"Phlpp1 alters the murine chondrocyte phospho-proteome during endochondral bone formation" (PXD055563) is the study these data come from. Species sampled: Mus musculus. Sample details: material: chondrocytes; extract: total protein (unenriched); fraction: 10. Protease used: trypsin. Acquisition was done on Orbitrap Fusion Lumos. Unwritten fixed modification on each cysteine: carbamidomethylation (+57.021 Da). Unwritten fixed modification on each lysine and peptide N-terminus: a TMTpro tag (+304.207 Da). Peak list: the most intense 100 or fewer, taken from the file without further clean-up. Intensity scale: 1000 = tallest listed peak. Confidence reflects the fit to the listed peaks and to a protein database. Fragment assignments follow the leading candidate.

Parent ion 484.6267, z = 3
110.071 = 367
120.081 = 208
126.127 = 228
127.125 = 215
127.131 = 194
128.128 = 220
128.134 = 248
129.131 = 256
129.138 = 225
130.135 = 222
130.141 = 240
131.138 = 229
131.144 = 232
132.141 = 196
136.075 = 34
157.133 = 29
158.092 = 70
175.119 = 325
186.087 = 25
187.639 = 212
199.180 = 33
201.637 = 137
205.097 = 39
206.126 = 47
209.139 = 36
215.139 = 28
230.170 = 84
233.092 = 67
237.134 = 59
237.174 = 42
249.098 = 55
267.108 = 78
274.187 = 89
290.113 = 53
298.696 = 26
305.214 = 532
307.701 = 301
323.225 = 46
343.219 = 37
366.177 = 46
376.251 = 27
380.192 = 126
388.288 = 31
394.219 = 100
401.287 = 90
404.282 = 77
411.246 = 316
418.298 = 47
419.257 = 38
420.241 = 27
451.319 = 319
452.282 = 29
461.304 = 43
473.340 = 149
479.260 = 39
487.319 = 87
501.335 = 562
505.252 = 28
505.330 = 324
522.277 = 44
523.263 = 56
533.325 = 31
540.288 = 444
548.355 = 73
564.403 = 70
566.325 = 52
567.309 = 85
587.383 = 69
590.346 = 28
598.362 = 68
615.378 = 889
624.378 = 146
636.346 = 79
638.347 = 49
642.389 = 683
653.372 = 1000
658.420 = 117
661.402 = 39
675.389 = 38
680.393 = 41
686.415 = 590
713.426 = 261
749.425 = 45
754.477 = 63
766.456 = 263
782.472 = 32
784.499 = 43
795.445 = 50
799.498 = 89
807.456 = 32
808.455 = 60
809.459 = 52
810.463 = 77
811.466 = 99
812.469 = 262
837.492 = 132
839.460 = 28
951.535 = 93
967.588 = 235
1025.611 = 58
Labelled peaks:
H immonium: 110.071
tag reporter: 126.127
tag reporter: 127.125
tag reporter: 127.131
tag reporter: 128.128
tag reporter: 128.134
tag reporter: 129.131
tag reporter: 129.138
tag reporter: 130.135
tag reporter: 130.141
tag reporter: 131.138
tag reporter: 131.144
tag reporter: 132.141
y1-17: 158.092
y1: 175.119
internal-NA: 186.087
y3(2+): 206.126
internal-HV-28: 209.139
internal-HV: 237.134
internal-EH-18: 249.098
internal-EH: 267.108
y2: 274.187
intact tag: 305.214
internal-EHV: 366.177
internal-IEH: 380.192
y3-17: 394.219
y3: 411.246
a2: 473.340
internal-IEHV: 479.260
b2: 501.335
y4-18: 522.277
y4-17: 523.263
y4: 540.288
a3: 587.383
b3: 615.378
y5-17: 636.346
y5: 653.372
a4: 658.420
b4: 686.415
y6-17: 749.425
y6: 766.456
b5-17: 782.472
b5: 799.498
y7: 837.492
y8: 951.535
Best match: PVNAIIEHVR - firm, 99%
Mods: only the fixed ones
Chemical formula: C59[13C]7H111N17[15N]2O17
Calculated mass: 1450.8581 Da
Explained intensity: 65%
Backbone bonds with an ion: 8 of 9
Protein match: Staphylococcal nuclease domain-containing protein 1 (Snd1, Q78PY7)
Residues: 194-203
Measured neutral mass: 1450.858 Da